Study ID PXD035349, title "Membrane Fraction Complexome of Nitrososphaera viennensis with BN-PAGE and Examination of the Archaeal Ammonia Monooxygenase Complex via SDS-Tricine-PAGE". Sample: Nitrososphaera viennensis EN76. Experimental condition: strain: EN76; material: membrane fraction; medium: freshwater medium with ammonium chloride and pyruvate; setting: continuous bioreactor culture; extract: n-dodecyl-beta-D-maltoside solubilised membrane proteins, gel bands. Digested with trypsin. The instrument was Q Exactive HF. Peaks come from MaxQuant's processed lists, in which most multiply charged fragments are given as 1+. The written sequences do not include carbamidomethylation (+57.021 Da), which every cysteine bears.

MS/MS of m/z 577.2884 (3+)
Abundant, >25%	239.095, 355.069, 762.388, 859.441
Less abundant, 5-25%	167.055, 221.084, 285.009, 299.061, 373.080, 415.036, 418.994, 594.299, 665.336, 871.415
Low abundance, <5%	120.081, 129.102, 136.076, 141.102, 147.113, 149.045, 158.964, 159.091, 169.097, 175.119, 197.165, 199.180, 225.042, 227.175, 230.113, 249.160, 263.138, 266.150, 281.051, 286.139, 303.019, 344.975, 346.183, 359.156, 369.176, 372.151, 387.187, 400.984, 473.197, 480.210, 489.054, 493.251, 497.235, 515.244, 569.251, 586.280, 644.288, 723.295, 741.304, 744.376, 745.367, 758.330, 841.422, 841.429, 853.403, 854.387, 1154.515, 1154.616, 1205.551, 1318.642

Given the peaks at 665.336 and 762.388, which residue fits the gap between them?
Observed difference: 97.052. Matching residue: proline (P). Residue mass: 97.053.

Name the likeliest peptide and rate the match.
DGLTQENLPPATFGNR [99%]

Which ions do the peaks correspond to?
y8 = 859.441; y7 = 762.388; y5 = 594.299; y6 = 665.336; b8 = 871.415; b7 = 758.330; y4 = 493.251; b8-NH3 = 854.387; b7-NH3 = 741.304; F immonium = 120.081; y8-H2O = 841.429; y3 = 346.183; y1 = 175.119; y7-H2O = 744.376; b4-H2O = 369.176; y7-NH3 = 745.367; b6 = 644.288; int. QEN = 372.151; b5 = 515.244; b8-H2O = 853.403; b5-H2O = 497.235; int. PPA = 266.150; int. TQEN = 473.197; int. TQE = 359.156; b4 = 387.187; b3 = 286.139

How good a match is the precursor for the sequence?
Theoretical m/z = 577.2883, thus error = +0.1 ppm.

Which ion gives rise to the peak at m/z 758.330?
Peak at m/z 758.330, assigned b7: the first 7 residues (DGLTQEN), charge 1+.

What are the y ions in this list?
y1, y3, y4, y5, y6, y7 and y8.